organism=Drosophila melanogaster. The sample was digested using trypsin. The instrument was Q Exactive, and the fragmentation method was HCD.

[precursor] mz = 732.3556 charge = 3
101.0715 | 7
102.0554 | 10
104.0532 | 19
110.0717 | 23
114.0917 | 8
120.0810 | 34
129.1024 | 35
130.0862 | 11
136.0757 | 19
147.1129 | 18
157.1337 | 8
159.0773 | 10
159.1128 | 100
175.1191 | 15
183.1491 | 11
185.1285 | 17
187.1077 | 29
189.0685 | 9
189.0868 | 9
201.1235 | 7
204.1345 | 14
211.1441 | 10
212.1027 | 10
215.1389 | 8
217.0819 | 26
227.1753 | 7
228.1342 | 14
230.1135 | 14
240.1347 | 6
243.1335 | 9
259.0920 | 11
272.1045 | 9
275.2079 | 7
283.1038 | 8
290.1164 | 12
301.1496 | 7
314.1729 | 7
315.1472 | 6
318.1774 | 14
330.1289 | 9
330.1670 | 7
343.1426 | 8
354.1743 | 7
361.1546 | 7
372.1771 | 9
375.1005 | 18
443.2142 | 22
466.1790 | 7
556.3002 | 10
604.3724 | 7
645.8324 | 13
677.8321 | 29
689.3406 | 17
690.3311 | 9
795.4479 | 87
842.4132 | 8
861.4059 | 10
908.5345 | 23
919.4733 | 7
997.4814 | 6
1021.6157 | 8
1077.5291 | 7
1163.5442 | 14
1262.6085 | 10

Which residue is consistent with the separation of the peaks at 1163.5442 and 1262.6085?
Difference 99.0643, in line with valine (V) (residue mass 99.0684).

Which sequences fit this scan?
MGTAISAATEVDEAEDSIEKK (good, 90%)

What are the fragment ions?
mz,ion
102.06,Imm-E
104.05,Imm-M
129.10,y1-H2O
130.09,y1-NH3
147.11,y1
189.07,b2
272.10,b3-H2O
275.21,y2
290.12,b3
343.14,b4-H2O
361.15,b4
604.37,y5
861.41,y16^2
919.47,y8
1163.54,y10
1262.61,y11